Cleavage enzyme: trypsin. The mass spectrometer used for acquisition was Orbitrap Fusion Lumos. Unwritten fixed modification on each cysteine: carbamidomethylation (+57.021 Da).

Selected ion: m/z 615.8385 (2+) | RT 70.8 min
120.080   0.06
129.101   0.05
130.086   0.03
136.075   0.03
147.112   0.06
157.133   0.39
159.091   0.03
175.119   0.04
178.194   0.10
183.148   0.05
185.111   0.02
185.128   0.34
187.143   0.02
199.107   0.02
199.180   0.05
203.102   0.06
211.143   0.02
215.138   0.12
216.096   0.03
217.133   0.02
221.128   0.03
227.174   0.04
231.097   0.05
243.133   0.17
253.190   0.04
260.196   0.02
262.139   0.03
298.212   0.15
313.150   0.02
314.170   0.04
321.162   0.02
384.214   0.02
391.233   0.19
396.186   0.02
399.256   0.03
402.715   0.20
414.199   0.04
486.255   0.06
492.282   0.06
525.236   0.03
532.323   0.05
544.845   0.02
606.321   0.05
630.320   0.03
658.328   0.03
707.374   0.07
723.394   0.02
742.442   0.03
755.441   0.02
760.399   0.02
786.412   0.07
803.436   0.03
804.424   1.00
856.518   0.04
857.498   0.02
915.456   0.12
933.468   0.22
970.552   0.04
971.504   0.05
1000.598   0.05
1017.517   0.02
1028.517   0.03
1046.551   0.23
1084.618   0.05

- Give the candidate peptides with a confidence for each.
  ALLEPTNTPFK
ID confidence: secure, 99%

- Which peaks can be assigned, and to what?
  804.424 = y7, 157.133 = a2, 185.128 = b2, 1046.551 = y9, 933.468 = y8, 402.715 = y7(2+), 391.233 = y3, 243.133 = internal-LE, 298.212 = b3, 215.138 = internal-LE-28, 915.456 = y8-18, 707.374 = y6, 786.412 = y7-18, 147.112 = y1, 120.080 = immonium F, 492.282 = y4, 129.101 = y1-18, 199.180 = internal-LL-28, 606.321 = y5, 414.199 = internal-PTNT, 227.174 = internal-LL, 130.086 = y1-17, 216.096 = internal-TN, 199.107 = internal-PT, 313.150 = internal-PTN